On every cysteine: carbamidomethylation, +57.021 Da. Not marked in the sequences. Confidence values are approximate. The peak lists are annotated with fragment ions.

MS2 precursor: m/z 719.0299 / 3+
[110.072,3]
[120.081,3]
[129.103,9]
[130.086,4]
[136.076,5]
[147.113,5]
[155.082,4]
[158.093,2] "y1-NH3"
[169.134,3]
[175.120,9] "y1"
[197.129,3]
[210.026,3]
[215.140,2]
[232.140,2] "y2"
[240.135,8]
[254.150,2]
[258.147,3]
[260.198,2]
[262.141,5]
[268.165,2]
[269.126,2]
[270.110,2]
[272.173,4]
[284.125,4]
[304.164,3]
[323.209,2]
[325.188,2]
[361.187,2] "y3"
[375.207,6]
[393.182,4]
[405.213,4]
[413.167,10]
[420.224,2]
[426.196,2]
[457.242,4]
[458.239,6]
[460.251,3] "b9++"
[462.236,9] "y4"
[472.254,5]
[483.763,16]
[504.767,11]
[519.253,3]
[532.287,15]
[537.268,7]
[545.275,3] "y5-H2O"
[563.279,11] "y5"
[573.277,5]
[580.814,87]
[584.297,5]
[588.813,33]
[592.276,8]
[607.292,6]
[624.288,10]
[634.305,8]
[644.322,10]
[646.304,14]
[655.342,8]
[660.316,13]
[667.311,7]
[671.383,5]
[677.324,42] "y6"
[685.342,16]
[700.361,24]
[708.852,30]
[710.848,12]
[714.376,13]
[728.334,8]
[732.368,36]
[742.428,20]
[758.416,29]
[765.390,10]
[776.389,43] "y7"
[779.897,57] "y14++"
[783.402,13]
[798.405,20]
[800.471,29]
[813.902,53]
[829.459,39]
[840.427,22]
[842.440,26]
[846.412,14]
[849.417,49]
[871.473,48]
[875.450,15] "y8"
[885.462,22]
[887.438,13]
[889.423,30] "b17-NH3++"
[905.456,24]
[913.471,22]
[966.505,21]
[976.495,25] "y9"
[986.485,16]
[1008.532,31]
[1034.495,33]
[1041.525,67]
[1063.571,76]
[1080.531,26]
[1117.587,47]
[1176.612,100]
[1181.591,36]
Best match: LAPGEEPPKEMTVVNTTEGR
Confidence in the match: 90%
Alternatives: n/a
Modified residues: none | Elemental formula: C91H151N25O33S | Calculated mass: 2154.0627 Da | Intensity explained: 15% | Protein: non-specific serine/threonine protein kinase (BN1205_056710, V4YQ01) | Species: Toxoplasma gondii | Precursor neutral mass: 2154.068 Da

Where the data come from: Species in the dataset: Homo sapiens and Toxoplasma gondii RH. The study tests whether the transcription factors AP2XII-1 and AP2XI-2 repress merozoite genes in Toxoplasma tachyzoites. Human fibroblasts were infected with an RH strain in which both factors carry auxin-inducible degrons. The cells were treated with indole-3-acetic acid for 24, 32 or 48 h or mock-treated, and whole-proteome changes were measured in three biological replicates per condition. The sample: strain: RH AP2XII-1 mAID / AP2XI-2 mAID; material: infected human foreskin fibroblast cells; genotype: AP2XII-1 and AP2XI-2 conditional double knockdown (auxin-inducible degron); treatment: indole-3-acetic acid (AP2 depletion); time: 48 h; medium: DMEM with 10% fetal bovine serum. The enzyme used for digestion was trypsin. Instrument: Q Exactive HF.